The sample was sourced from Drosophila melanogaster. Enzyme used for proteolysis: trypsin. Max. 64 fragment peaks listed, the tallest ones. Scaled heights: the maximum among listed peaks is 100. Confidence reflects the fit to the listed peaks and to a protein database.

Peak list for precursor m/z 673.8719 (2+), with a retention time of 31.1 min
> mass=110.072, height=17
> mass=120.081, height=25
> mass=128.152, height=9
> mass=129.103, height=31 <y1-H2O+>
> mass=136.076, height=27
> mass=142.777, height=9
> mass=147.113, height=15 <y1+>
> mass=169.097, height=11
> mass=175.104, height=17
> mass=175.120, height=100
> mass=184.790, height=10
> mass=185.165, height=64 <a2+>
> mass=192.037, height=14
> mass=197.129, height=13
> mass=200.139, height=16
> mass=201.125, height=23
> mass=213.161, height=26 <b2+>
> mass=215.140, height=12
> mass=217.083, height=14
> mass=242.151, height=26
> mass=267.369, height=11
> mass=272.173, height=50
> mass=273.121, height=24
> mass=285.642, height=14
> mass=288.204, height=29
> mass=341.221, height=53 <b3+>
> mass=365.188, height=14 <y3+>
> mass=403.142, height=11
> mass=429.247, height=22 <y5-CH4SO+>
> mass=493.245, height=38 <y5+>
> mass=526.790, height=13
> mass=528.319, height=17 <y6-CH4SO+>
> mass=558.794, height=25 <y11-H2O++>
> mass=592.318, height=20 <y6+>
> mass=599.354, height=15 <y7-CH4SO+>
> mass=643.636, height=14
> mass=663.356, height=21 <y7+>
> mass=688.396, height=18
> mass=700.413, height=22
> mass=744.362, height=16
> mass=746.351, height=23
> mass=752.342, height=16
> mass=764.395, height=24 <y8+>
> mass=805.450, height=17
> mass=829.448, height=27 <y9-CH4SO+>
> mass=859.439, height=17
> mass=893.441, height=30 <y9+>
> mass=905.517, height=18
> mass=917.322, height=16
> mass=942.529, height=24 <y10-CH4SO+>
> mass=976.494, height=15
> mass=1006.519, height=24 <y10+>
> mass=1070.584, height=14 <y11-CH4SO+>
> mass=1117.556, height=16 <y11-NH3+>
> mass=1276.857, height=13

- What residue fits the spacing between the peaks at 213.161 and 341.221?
  A difference of 128.060 is observed; it matches glutamine (Q), residue mass 128.059.

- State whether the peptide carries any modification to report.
  Yes, namely oxidation on M12.

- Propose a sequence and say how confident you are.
  VIQLETAVGAAM(ox)K, almost certain